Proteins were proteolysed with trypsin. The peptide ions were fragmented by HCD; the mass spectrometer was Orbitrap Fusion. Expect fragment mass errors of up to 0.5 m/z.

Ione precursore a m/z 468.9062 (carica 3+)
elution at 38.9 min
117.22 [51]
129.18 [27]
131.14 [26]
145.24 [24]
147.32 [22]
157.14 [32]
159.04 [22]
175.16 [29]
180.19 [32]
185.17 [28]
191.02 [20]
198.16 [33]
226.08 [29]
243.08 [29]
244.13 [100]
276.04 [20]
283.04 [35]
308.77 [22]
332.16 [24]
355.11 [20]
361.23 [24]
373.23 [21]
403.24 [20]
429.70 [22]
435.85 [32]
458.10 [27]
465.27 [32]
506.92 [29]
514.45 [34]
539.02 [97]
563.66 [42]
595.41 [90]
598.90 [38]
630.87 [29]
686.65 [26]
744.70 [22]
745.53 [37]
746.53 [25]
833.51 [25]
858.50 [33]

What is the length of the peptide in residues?
13 amino acid residues.

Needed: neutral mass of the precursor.
Neutral mass: 1403.697 Da; formula: (m/z − 1.00728) × 3.

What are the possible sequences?
GSALM[+15.9949]ALEDKEPK (confidence 99%)

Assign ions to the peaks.
- 117.22: a2
- 129.18: y1-H2O
- 145.24: b2
- 147.32: y1
- 198.16: b3-H2O
- 244.13: y2
- 308.77: y5 2+
- 373.23: y3 or y6 2+
- 429.70: y7 2+
- 458.10: b5-H2O
- 465.27: y8 2+
- 539.02: y9 2+
- 595.41: y10 2+
- 630.87: y11 2+
- 745.53: y6
- 858.50: y7

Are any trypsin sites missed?
Yes: after K10 (1 in all).

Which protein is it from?
Elongation factor Tu (tuf, A0AAX3WDS1), residues 173 to 185.